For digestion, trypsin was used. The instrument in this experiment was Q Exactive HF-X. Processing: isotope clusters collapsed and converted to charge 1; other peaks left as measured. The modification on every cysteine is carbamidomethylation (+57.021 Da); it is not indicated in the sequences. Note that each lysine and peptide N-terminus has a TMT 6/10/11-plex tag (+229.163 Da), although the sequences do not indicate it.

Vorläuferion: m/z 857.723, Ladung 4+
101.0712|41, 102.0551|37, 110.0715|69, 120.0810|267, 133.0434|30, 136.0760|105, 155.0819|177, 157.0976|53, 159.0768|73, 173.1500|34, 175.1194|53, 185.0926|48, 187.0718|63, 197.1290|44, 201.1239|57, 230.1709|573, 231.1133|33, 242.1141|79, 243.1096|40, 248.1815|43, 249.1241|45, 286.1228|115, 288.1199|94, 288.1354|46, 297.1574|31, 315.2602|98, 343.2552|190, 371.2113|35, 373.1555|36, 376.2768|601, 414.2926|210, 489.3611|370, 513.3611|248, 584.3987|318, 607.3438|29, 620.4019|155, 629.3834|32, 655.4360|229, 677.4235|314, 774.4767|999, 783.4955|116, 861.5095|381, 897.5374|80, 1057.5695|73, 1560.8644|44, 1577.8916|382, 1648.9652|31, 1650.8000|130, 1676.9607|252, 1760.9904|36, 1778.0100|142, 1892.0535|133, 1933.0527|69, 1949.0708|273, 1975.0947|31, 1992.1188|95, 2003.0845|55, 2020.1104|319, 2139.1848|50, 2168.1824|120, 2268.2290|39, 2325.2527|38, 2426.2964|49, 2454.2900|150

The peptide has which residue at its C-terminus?
It is lysine (K).

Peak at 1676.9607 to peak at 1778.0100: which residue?
The step is 101.0493; threonine (T) has residue mass 101.0477 and matches it.

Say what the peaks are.
774.4767 = y5, 376.2768 = y1, 230.1709 = intact tag, 1577.8916 = b10, 861.5095 = y6, 489.3611 = y2, 2020.1104 = b15, 584.3987 = b4, 677.4235 = y4, 1949.0708 = b14, 120.0810 = imm(F), 1676.9607 = b11, 513.3611 = b3, 655.4360 = b5, 414.2926 = b2, 343.2552 = b1, 155.0819 = int. PG, 620.4019 = y3, 2454.2900 = b19, 1778.0100 = b12, 1892.0535 = b13, 783.4955 = b6, 286.1228 = int. PGM, 136.0760 = imm(Y), 315.2602 = a1, 1992.1188 = a15, 288.1199 = int. TGE, 897.5374 = b7, 242.1141 = int. SPG, 159.0768 = int. TG, 1057.5695 = b8, 187.0718 = int. GE, 201.1239 = int. VT, 2003.0845 = b15-NH3, 157.0976 = int. SP-CO, 2426.2964 = a19, 185.0926 = int. SP, 249.1241 = int. FT, 1560.8644 = b10-NH3, 101.0712 = imm(Q), 243.1096 = int. QN, 2268.2290 = b17, 2325.2527 = b18, 102.0551 = imm(E), 1760.9904 = b12-NH3, 373.1555 = int. SPGM, 231.1133 = int. FT-H2O, 1648.9652 = a11, 133.0434 = imm(C(cam))

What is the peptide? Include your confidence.
IAVAAQNCYKVTNGAFTGEISPGMIK
Match probability: 99%

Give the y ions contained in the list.
y1, y2, y3, y4, y5 and y6.

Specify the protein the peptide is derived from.
Triosephosphate isomerase (TPI1, P60174), residues 60 to 85.

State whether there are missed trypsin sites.
Count: 1. Location: after K10.

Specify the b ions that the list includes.
b1, b2, b3, b4, b5, b6, b7, b8, b10, b11, b12, b13, b14, b15, b17, b18 and b19.